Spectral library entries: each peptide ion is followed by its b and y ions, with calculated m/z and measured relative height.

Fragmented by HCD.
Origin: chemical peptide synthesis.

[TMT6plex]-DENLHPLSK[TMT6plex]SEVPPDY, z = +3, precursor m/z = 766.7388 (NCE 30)
-----
1. 182.081 3.0 = y1
2. 297.108 2.0 = y2
3. 345.197 9.0 = b1
4. 394.161 18.0 = y3
5. 419.716 13.0 = b5++
6. 468.243 2.0 = b6++
7. 474.240 3.0 = b2
8. 491.214 100.0 = y4
9. 524.785 2.0 = b7++
10. 568.301 1.0 = b8++
11. 588.283 9.0 = b3
12. 590.282 1.0 = y5
13. 701.367 29.0 = b4
14. 730.895 2.0 = y11++
15. 746.930 5.0 = b9++
16. 790.446 3.0 = b10++
17. 838.426 20.0 = b5
18. 854.967 59.0 = b11++
19. 855.967 10.0 = y13++
20. 904.501 54.0 = b12++
21. 1250.647 2.0 = y9
22. 1460.783 3.0 = y11
-----

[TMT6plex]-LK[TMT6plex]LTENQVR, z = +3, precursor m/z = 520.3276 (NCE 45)
-----
1. 175.119 100.0 = y1
2. 274.187 13.0 = y2
3. 343.254 31.0 = b1
4. 350.760 38.0 = b2++
5. 402.246 11.0 = y3
6. 407.302 35.0 = b3++
7. 457.826 37.0 = b4++
8. 516.289 40.0 = y4
9. 522.347 54.0 = b5++
10. 579.368 38.0 = b6++
11. 608.864 10.0 = y8++
12. 643.398 7.0 = b7++
13. 645.331 13.0 = y5
14. 700.512 5.0 = b2
15. 746.379 26.0 = y6
16. 813.596 2.0 = b3
17. 859.463 27.0 = y7
18. 1157.729 6.0 = b6
-----

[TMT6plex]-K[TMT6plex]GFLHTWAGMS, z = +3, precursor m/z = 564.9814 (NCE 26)
-----
1. 106.050 5.4 = y1
2. 237.090 16.2 = y2
3. 294.112 2.7 = y3
4. 365.149 8.1 = y4
5. 452.805 8.1 = b4++
6. 521.334 43.2 = b5++
7. 551.228 2.7 = y5
8. 571.858 94.6 = b6++
9. 664.898 24.3 = b7++
10. 700.416 29.7 = b8++
11. 728.927 100.0 = b9++
12. 794.447 8.1 = b10++
-----

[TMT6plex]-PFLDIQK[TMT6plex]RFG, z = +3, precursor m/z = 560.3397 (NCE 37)
-----
1. 223.108 2.0 = y2
2. 379.209 2.0 = y3
3. 432.766 2.0 = y5++
4. 474.291 13.0 = b2
5. 489.308 100.0 = y6++
6. 546.822 3.0 = y7++
7. 587.375 8.0 = b3
8. 603.364 3.0 = y8++
9. 650.905 7.0 = b7++
10. 676.898 5.0 = y9++
11. 702.402 75.0 = b4
12. 736.467 2.0 = y4
13. 815.486 5.0 = b5
14. 864.525 3.0 = y5
15. 943.545 3.0 = b6
16. 977.609 4.0 = y6
17. 1092.636 4.0 = y7
18. 1205.720 3.0 = y8
19. 1352.789 3.0 = y9
-----

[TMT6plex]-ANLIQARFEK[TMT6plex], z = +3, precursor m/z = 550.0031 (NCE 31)
-----
1. 301.207 22.0 = b1
2. 326.697 6.0 = y3++
3. 376.276 58.0 = y1
4. 404.748 5.0 = y4++
5. 415.250 29.0 = b2
6. 440.266 11.0 = y5++
7. 498.811 55.0 = b7++
8. 504.295 11.0 = y6++
9. 505.318 44.0 = y2
10. 528.334 100.0 = b3
11. 560.837 15.0 = y7++
12. 572.345 7.0 = b8++
13. 617.379 16.0 = y8++
14. 636.867 32.0 = b9++
15. 641.418 74.0 = b4
16. 652.387 79.0 = y3
17. 674.401 44.0 = y9++
18. 769.477 28.0 = b5
19. 1120.668 3.0 = y7
-----

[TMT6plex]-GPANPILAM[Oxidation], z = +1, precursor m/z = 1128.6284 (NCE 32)
-----
1. 166.053 2.0 = y1
2. 237.090 1.0 = y2
3. 287.192 12.0 = b1
4. 350.174 2.0 = y3
5. 384.244 3.0 = b2
6. 455.282 17.0 = b3
7. 560.311 6.0 = y5
8. 569.324 100.0 = b4
9. 666.377 22.0 = b5
10. 779.461 43.0 = b6
11. 892.545 35.0 = b7
12. 963.582 18.0 = b8
-----

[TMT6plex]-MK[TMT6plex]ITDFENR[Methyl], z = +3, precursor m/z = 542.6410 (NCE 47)
-----
1. 189.135 100.0 = y1
2. 303.178 75.0 = y2
3. 359.738 24.0 = b2++
4. 361.211 26.0 = b1
5. 416.280 8.0 = b3++
6. 432.220 5.0 = y3
7. 466.804 7.0 = b4++
8. 524.317 77.0 = b5++
9. 579.289 58.0 = y4
10. 597.852 4.0 = b6++
11. 633.356 3.0 = y8++
12. 662.373 4.0 = b7++
13. 694.315 7.0 = y5
14. 718.469 2.0 = b2
15. 795.363 9.0 = y6
16. 908.447 6.0 = y7
17. 1047.627 2.0 = b5
-----

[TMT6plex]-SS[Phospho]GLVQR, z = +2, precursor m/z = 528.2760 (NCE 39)
-----
1. 175.119 100.0 = y1
2. 303.178 12.0 = y2
3. 317.202 11.0 = b1
4. 402.246 10.0 = y3
5. 515.330 4.0 = y4
6. 572.352 21.0 = y5
7. 654.306 14.0 = b4
8. 753.375 9.0 = b5
-----

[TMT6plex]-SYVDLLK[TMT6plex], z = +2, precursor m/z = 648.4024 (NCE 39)
-----
1. 317.202 36.0 = b1
2. 376.276 45.0 = y1
3. 480.266 33.0 = b2
4. 489.360 23.0 = y2
5. 579.334 16.0 = b3
6. 602.444 36.0 = y3
7. 694.361 100.0 = b4
8. 717.471 18.0 = y4
9. 807.445 29.0 = b5
10. 816.539 9.0 = y5
11. 920.529 13.0 = b6
12. 979.603 8.0 = y6
-----

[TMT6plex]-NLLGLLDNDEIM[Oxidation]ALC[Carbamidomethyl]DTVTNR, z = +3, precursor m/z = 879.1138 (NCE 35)
-----
1. 175.119 27.0 = y1
2. 289.162 7.0 = y2
3. 344.213 14.0 = b1
4. 390.210 36.0 = y3
5. 457.297 33.0 = b2
6. 489.278 10.0 = y4
7. 570.381 60.0 = b3
8. 590.326 43.0 = y5
9. 627.403 64.0 = b4
10. 705.353 31.0 = y6
11. 740.487 100.0 = b5
12. 853.571 58.0 = b6
13. 865.383 91.0 = y7
14. 968.598 30.0 = b7
15. 978.467 41.0 = y8
16. 1049.504 54.0 = y9
17. 1082.641 16.0 = b8
18. 1196.540 22.0 = y10
19. 1197.668 29.0 = b9
20. 1326.710 61.0 = b10
21. 1439.794 15.0 = b11
-----

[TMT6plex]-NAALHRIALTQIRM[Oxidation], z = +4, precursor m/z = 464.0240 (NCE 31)
-----
1. 166.053 2.0 = y1
2. 218.123 2.0 = y3++
3. 298.182 10.0 = b6+++
4. 322.154 15.0 = y2
5. 332.676 3.0 = y5++
6. 335.877 12.0 = b7+++
7. 344.213 16.0 = b1
8. 359.556 48.0 = b8+++
9. 368.719 3.0 = b5++
10. 397.250 18.0 = b9+++
11. 415.250 53.0 = b2
12. 418.908 3.0 = y10+++
13. 430.933 14.0 = b10+++
14. 435.238 34.0 = y3
15. 446.769 20.0 = b6++
16. 473.619 3.0 = b11+++
17. 486.287 46.0 = b3
18. 503.311 11.0 = b7++
19. 538.830 100.0 = b8++
20. 559.329 5.0 = y9++
21. 563.297 32.0 = y4
22. 595.372 66.0 = b9++
23. 599.371 12.0 = b4
24. 627.859 27.0 = y10++
25. 645.896 16.0 = b10++
26. 664.345 17.0 = y5
27. 684.401 15.0 = y11++
28. 709.925 9.0 = b11++
29. 777.429 2.0 = y6
-----

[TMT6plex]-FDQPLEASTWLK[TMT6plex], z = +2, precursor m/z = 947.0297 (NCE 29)
-----
1. 376.276 37.5 = y1
2. 377.239 12.5 = b1
3. 489.360 12.5 = y2
4. 492.266 100.0 = b2
5. 620.324 50.0 = b3
6. 934.556 12.5 = y6
7. 959.504 12.5 = b6
8. 1273.735 25.0 = y9
9. 1401.794 12.5 = y10
-----

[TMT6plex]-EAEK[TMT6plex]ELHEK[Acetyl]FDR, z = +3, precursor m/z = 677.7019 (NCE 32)
-----
1. 175.119 100.0 = y1
2. 290.146 4.0 = y2
3. 359.213 15.0 = b1
4. 430.250 4.0 = b2
5. 437.214 11.0 = y3
6. 458.779 8.0 = b4++
7. 493.756 2.0 = y7++
8. 523.300 35.0 = b5++
9. 559.292 10.0 = b3
10. 579.842 24.0 = b6++
11. 607.320 19.0 = y4
12. 648.372 28.0 = b7++
13. 712.893 28.0 = b8++
14. 736.362 9.0 = y5
15. 736.907 11.0 = y9++
16. 797.946 10.0 = b9++
17. 801.428 3.0 = y10++
18. 836.946 13.0 = y11++
19. 871.480 4.0 = b10++
20. 873.421 9.0 = y6
21. 928.993 62.0 = b11++
22. 986.505 7.0 = y7
23. 1045.593 2.0 = b5
24. 1115.548 2.0 = y8
25. 1158.677 1.0 = b6
-----

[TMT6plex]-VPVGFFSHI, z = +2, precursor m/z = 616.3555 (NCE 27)
-----
1. 269.161 59.0 = y2
2. 329.239 58.0 = b1
3. 356.193 28.0 = y3
4. 452.240 1.0 = y8++
5. 503.261 10.0 = y4
6. 525.360 6.0 = b3
7. 550.808 100.0 = b8++
8. 582.381 8.0 = b4
9. 650.330 3.0 = y5
10. 707.351 4.0 = y6
11. 729.450 22.0 = b5
12. 876.518 26.0 = b6
13. 903.472 29.0 = y8
14. 963.550 55.0 = b7
-----